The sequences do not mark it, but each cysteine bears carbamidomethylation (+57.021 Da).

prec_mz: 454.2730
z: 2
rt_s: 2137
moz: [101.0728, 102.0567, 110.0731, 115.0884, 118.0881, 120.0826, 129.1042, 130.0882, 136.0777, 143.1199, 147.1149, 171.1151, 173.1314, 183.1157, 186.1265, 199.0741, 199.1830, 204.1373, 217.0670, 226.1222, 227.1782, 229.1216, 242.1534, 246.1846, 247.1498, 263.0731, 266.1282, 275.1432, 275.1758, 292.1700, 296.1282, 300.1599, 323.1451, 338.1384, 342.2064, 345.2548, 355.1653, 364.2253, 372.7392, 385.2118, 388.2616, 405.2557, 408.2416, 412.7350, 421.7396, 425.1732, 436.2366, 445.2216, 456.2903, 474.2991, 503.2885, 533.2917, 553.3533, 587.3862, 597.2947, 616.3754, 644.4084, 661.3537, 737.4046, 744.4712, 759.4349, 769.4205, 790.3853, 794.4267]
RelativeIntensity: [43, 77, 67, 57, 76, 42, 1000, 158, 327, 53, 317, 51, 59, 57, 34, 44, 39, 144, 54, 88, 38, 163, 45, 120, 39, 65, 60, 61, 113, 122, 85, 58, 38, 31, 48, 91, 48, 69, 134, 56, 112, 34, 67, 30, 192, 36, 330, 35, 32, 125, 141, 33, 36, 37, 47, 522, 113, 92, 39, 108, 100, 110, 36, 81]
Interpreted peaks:
y1 +K: 147.1149
y2 +G: 204.1373
y3 +A: 275.1758
y4 +I: 388.2616
y5 +D: 503.2885
y6 +I: 616.3754
y7 +K: 744.4712
y7(2+): 372.7392
b2 +YK: 292.1700
b3 +I: 405.2557
y1-H2O: 129.1042
y1-NH3: 130.0882
y2-H2O: 186.1265
y7-NH3(2+): 364.2253
b2-NH3: 275.1432
internal IAG: 242.1534
internal DIA: 300.1599
internal IDI: 342.2064
Imm-Y: 136.0777
Peptide matches: {"YKIDIAGK": "99%"}
Molecular formula: C42H70N10O12
Theoretical neutral mass: 906.5175 Da
Precursor mass error: +15.4 ppm
Explained intensity: 52%
Bonds covered: 7 of 7
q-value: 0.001
Protein: Bifunctional protein FolD (folD, A0AAW9JXU3)
Position in protein: 147-154
Species: Carnobacterium maltaromaticum
Precursor neutral mass: 906.531 Da
Termini: one end was not made by the enzyme
Order not shown by the fragments: none

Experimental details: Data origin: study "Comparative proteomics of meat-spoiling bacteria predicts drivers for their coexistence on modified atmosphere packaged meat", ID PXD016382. Sample conditions: material: bacterial cells; medium: meat simulation medium; time: exponential growth phase. Digested with trypsin. These are HCD spectra acquired on Q Exactive HF-X.